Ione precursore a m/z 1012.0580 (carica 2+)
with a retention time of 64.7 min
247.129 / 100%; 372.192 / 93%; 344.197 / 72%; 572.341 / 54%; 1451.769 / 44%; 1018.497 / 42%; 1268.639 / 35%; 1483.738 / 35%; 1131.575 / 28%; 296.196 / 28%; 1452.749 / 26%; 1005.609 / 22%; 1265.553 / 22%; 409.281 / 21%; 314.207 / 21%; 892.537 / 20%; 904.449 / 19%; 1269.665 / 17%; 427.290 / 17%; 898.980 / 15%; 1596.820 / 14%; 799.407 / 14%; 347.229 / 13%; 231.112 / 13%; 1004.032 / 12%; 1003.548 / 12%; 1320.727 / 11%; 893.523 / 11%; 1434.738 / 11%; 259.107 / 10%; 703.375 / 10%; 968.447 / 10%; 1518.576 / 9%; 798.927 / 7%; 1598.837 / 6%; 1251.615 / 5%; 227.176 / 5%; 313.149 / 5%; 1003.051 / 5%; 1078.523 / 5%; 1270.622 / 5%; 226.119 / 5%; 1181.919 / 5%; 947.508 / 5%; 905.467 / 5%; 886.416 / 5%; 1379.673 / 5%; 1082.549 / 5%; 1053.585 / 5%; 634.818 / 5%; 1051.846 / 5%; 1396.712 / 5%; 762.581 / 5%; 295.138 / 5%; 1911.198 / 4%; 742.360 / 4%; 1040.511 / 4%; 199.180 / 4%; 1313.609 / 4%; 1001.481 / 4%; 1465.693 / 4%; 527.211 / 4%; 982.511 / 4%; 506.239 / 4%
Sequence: ILSILSQHINSNMPQSLK, probability 0.99
Mods: none | Chemical formula: C88H151N25O27S | Precursor error: +4.1 ppm | Intensity explained: 54% | Protein's organism: Homo sapiens | Residues whose order the peaks leave open: S11-N12, P14-Q15, S16-K18
Matched peaks:
199.180,a2+
226.119,internal-PQ
227.176,b2+
295.138,internal-PQS-H2O
296.196,b3-H2O+
313.149,internal-PQS
314.207,b3+
347.229,y3+
409.281,b4-H2O+
427.290,b4+
572.341,y5+
634.818,y11++
703.375,y6+
742.360,y13++
798.927,y14++
799.407,y7-H2O+
892.537,b8+
898.980,y16++
904.449,y8+
1001.481,y9-NH3+
1003.051,parent-H2O++
1003.548,parent-NH3++
1005.609,b9+
1018.497,y9+
1131.575,y10+
1251.615,y11-NH3+
1268.639,y11+
1320.727,b12+
1379.673,y12-NH3+
1396.712,y12+
1434.738,b13-NH3+
1451.769,b13+
1483.738,y13+
1596.820,y14+

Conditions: The sample is from Homo sapiens. Proteins were digested with trypsin. Fragmentation | HCD.